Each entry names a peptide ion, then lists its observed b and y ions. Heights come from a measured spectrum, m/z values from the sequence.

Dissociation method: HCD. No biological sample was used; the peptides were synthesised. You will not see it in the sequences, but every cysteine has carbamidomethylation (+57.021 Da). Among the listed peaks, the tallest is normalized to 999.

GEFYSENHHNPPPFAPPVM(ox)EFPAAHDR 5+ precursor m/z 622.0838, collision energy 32
175.119 300 y1
187.071 160 b2
214.106 70 y3++
249.625 40 y4++
290.146 80 y2
333.670 350 y6++
334.140 70 b3
407.204 80 y7++
427.205 220 y3
429.205 70 y11+++
438.183 40 b11+++
461.556 649 y12+++
470.534 20 b12+++
498.242 320 y4
545.243 170 y9++
551.223 20 b9++
569.279 290 y5
594.777 80 y10++
608.244 290 b10++
631.310 10 y17+++
643.303 400 y11++
656.771 390 b11++
666.332 999 y6
691.830 500 y12++
705.297 410 b12++
722.323 10 b19+++
727.348 40 y13++
753.823 100 b13++
814.360 160 b21+++
827.358 340 b14++
862.876 539 b15++
942.443 150 y8
964.380 20 b8
1089.478 70 y9
1101.438 40 b9
1215.481 220 b10
1285.599 10 y11
1312.534 40 b11

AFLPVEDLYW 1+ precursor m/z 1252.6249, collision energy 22
219.113 10 b2
332.197 40 b3
368.160 20 y2
429.250 20 b4
528.318 80 b5
657.361 160 b6
725.314 60 y5
772.388 380 b7
885.472 909 b8
921.435 859 y7
1034.519 200 y8
1048.535 999 b9

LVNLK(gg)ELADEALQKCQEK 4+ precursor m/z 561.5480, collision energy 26
147.113 20 y1
213.160 230 b2
327.203 100 b3
341.716 60 b5++
406.237 30 b6++
440.287 60 b4
440.547 20 y11+++
462.779 40 b7++
467.245 20 y7++
478.242 40 y12+++
498.298 10 b8++
502.763 50 y8++
564.245 20 y4
567.285 100 y9++
601.968 160 y14+++
624.798 310 y10++
639.663 250 y15+++
660.317 839 y11++
677.677 999 y16+++
682.425 30 b5
692.340 30 y5
710.700 280 y17+++
712.393 40 b12++
716.859 320 y12++
781.380 390 y13++
811.467 90 b6
820.398 30 y6
902.449 120 y14++
924.551 10 b7
933.482 10 y7
958.991 20 y15++
1004.519 10 y8

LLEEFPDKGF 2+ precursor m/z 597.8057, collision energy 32
166.086 450 y1
227.175 559 b2
355.679 150 y6++
356.218 150 b3
485.261 40 b4
710.351 999 y6
839.393 140 y7
968.436 330 y8
1029.525 100 b9
1081.520 100 y9

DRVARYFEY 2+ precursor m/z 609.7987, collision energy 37
182.081 370 y1
272.135 150 b2
299.675 270 b5++
371.204 60 b3
381.206 50 b6++
442.241 90 b4
454.741 80 b7++
458.192 20 y3
519.262 230 b8++
552.285 999 y8++
598.342 20 b5
777.357 50 y5
848.394 240 y6
947.462 330 y7

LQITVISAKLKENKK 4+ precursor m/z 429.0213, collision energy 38
147.113 390 y1
242.150 999 b2
275.208 130 y2
355.234 110 b3
380.240 60 y6++
389.251 170 y3
444.287 160 y7++
456.282 90 b4
479.806 130 y8++
518.293 180 y4
523.322 470 y9++
555.350 20 b5
579.864 250 y10++
629.398 90 y11++
646.388 240 y5
679.922 70 y12++
759.472 270 y6
887.567 90 y7
958.604 60 y8
1045.636 150 y9
1158.720 50 y10

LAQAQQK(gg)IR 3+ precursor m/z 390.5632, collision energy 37
175.119 999 y1
185.128 270 b2
288.203 709 y2
313.187 280 b3
530.341 649 y3
658.399 539 y4
786.458 340 y5
857.495 549 y6

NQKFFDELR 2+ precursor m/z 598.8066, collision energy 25
175.119 80 y1
243.109 579 b2
288.203 300 y2
371.204 90 b3
417.246 240 y3
477.756 370 y7++
518.272 180 b4
532.273 130 y4
541.785 140 y8++
665.341 40 b5
679.341 460 y5
780.367 100 b6
826.409 999 y6
909.410 70 b7
954.504 589 y7
1022.494 20 b8

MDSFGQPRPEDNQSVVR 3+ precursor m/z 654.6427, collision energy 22
175.119 20 y1
247.075 300 b2
334.107 110 b3
460.208 20 b8++
460.288 30 y4
481.175 30 b4
522.259 20 y9++
538.197 10 b5
600.310 20 y10++
648.836 999 y11++
666.255 100 b6
702.389 30 y6
712.866 110 y12++
741.376 679 y13++
814.911 270 y14++
817.416 10 y7
858.427 789 y15++
915.940 500 y16++
1043.512 20 y9

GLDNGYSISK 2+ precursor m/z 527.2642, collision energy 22
147.113 100 y1
171.113 759 b2
234.145 390 y2
286.140 290 b3
347.229 70 y3
400.183 110 b4
434.261 280 y4
442.211 190 y8++
457.204 40 b5
498.753 90 y9++
597.324 130 y5
620.267 30 b6
654.346 300 y6
707.299 10 b7
768.389 310 y7
820.384 30 b8
883.416 999 y8
907.416 10 b9

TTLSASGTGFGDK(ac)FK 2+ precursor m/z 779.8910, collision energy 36
147.113 160 y1
203.103 869 b2
294.181 370 y2
316.187 100 b3
403.219 70 b4
464.287 999 y3
543.267 20 y10++
579.314 290 y4
636.335 939 y5
783.404 440 y6
840.425 939 y7
923.447 40 b10
941.473 390 y8
980.468 170 b11
998.494 699 y9
1085.526 979 y10
1156.563 430 y11
1243.595 629 y12
1356.679 110 y13

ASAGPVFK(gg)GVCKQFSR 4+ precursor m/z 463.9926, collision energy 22
159.076 250 b2
175.119 10 y1
262.151 10 y2
287.135 30 b4
333.190 10 y5++
384.188 30 b5
408.549 50 y9+++
409.219 50 y3
413.205 50 y6++
436.735 10 b8++
457.571 190 y10+++
462.740 30 y7++
465.246 40 b9++
483.256 50 b6
490.594 20 y11+++
491.250 350 y8++
522.945 679 y12+++
537.278 50 y4
541.952 709 y13+++
560.284 30 b15+++
565.631 999 y14+++
594.642 519 y15+++
612.319 220 y9++
630.325 20 b7
685.854 340 y10++
735.388 80 y11++
783.914 120 y12++
812.425 140 y13++
825.404 10 y6